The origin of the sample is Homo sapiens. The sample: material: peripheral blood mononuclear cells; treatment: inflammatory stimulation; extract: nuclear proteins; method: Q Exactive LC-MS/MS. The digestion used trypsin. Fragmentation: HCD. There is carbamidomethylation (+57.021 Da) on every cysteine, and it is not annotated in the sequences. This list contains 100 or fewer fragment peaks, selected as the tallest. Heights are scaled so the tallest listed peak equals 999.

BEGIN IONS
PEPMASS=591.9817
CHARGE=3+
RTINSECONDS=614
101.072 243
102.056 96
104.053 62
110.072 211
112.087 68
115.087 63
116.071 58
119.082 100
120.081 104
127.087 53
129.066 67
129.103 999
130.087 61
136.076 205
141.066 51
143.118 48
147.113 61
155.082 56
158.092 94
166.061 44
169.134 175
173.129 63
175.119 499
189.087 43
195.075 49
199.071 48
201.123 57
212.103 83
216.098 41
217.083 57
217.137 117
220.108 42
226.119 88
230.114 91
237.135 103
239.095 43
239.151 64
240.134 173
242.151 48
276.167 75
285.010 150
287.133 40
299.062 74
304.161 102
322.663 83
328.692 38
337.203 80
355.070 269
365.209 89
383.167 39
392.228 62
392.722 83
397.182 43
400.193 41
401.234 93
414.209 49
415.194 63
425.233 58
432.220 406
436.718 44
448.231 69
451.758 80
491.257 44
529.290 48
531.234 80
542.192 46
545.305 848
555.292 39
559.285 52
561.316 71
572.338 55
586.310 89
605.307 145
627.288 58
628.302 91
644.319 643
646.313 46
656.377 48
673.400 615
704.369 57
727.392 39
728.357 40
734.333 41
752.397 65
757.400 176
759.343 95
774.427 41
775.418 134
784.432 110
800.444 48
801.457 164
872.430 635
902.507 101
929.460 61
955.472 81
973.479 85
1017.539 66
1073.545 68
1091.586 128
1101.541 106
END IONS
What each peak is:
mz,ion
175.119,y1
304.161,y2
432.220,y3
545.305,y4
673.400,y5
337.203,y5++
801.457,y6
902.507,y7
451.758,y7++
1017.539,y8
401.234,b3
201.123,b3++
529.290,b4
644.319,b5
322.663,b5++
757.400,b6
872.430,b7
436.718,b7++
973.479,b8
1101.541,b9
158.092,y1-NH3
287.133,y2-NH3
414.209,y3-H2O
415.194,y3-NH3
656.377,y5-NH3
328.692,y5-NH3++
784.432,y6-NH3
392.228,y6-H2O++
392.722,y6-NH3++
627.288,b5-NH3
955.472,b8-H2O
217.137,a2
1073.545,a9
586.310,p-NH3+++
189.087,internal DT-CO
199.071,internal DT-H2O
212.103,internal TQ-H2O
217.083,internal DT
230.114,internal TQ
242.151,internal IQ
400.193,internal RQD
531.234,internal MRQD
101.072,imm. Q
102.056,imm. E
104.053,imm. M
112.087,imm. R-NH3
What it could be:
  LMRQDIDTQKIQER (0.99)
PTMs: none
Calculated monoisotopic mass: 1772.9203 Da
Precursor mass error: +1.7 ppm
Matched intensity: 57%
Cleavages seen: 11 of 13
Precursor neutral mass: 1772.923 Da
Residues the ladder does not order: L1-R3